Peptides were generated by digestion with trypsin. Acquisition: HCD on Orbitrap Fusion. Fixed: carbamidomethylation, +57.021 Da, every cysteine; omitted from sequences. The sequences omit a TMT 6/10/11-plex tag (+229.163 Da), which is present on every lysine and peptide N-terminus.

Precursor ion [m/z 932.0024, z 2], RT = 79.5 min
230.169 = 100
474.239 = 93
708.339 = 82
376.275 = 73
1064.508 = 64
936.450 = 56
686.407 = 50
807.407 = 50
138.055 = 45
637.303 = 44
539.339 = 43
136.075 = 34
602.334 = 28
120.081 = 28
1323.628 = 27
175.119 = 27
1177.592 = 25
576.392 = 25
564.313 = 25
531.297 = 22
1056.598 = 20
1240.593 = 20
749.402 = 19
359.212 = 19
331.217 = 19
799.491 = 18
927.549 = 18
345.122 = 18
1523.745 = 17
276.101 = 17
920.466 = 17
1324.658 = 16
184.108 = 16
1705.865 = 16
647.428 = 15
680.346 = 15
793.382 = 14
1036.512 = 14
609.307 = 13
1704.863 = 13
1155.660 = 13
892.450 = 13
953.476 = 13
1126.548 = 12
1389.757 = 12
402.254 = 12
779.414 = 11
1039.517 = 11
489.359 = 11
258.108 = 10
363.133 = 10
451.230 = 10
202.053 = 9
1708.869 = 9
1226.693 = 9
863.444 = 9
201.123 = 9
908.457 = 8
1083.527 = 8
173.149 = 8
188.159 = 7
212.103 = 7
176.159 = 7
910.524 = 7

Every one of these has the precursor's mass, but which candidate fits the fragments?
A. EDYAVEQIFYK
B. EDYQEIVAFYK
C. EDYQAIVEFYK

Answer: A
b and y ions matched in the spectrum: 18 for A, 10 for B and 10 for C.

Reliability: 99%
Marked peaks: 376.275 [y1], 539.339 [y2], 686.407 [y3], 799.491 [y4], 927.549 [y5], 1056.598 [y6], 1155.660 [y7], 1226.693 [y8], 1389.757 [y9], 359.212 [b1], 474.239 [b2], 637.303 [b3], 708.339 [b4], 807.407 [b5], 936.450 [b6], 1064.508 [b7], 1177.592 [b8], 1324.658 [b9], 910.524 [y5-NH3], 331.217 [a1], 609.307 [a3], 680.346 [a4], 779.414 [a5], 908.457 [a6], 1036.512 [a7], 258.108 [internal EQ], 120.081 [immonium F], 136.075 [immonium Y], 230.169 [cleaved tag]